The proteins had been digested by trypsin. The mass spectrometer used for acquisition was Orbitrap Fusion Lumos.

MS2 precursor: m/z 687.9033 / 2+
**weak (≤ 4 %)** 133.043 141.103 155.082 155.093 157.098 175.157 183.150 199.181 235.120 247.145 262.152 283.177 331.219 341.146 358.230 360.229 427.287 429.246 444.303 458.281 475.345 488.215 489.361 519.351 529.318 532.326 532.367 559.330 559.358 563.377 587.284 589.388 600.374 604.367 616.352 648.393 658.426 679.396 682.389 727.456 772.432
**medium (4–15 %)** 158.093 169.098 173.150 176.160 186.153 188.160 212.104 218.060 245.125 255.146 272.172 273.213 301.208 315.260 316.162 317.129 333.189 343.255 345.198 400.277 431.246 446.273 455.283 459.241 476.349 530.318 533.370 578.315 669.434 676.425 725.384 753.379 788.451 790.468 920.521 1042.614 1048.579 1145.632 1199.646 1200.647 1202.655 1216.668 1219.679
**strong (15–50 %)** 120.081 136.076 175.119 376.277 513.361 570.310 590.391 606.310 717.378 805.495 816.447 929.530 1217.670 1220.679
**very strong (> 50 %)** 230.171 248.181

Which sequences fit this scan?
(tmt)-PQDFVILASR
P(correct): 0.99

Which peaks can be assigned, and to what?
ion	m/z
immonium F	120.081
y1-NH3+	158.093
y1+	175.119
tag ion	230.171
y2-NH3+	245.125
y2+	262.152
y3-NH3+	316.162
y3+	333.189
FVI internal	360.229
a2+	427.287
y4-NH3+	429.246
y4+	446.273
b2+	455.283
y5+	559.358
b3+	570.310
y6+	658.426
b4+	717.378
a5+	788.451
y7+	805.495
b5+	816.447
y8+	920.521
b6+	929.530
b7+	1042.614
y9+	1048.579

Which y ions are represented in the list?
y1, y2, y3, y4, y5, y6, y7, y8 and y9.